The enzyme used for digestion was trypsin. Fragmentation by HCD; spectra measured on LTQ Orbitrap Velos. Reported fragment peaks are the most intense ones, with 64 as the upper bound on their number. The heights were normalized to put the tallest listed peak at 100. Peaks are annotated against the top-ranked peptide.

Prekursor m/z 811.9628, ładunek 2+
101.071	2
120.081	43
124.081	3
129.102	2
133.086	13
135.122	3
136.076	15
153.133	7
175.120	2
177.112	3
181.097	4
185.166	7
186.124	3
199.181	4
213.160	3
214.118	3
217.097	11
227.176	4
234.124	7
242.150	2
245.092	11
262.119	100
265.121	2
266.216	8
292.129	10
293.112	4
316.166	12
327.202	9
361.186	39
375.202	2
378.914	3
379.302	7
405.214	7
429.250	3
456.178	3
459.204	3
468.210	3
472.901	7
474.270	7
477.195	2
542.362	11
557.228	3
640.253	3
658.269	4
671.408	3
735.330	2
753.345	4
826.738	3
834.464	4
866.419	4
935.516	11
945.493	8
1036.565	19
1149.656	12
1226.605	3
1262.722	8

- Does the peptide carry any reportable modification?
  Yes, list a heavy SILAC label on K13.

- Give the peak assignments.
  m/z 120.081: F immonium
m/z 135.122: y(1)-H2O
m/z 136.076: Y immonium
m/z 153.133: y(1)
m/z 185.166: VL-CO internal
m/z 186.124: NV-CO internal
m/z 199.181: LL-CO internal
m/z 213.160: VL internal
m/z 214.118: NV internal
m/z 227.176: LL internal
m/z 234.124: a(2)
m/z 245.092: b(2)-NH3
m/z 262.119: b(2)
m/z 266.216: y(2)
m/z 293.112: YE internal
m/z 327.202: NVL internal
m/z 361.186: b(3)
m/z 379.302: y(3)
m/z 456.178: YEY internal
m/z 474.270: b(4)
m/z 542.362: y(4)
m/z 671.408: y(5)
m/z 834.464: y(6)
m/z 935.516: y(7)
m/z 1036.565: y(8)
m/z 1149.656: y(9)
m/z 1226.605: b(10)-H2O
m/z 1262.722: y(10)

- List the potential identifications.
  FNVLLTTYEYIIK(+6.02)
Estimated confidence: almost certain, 99%
Not ruled out: -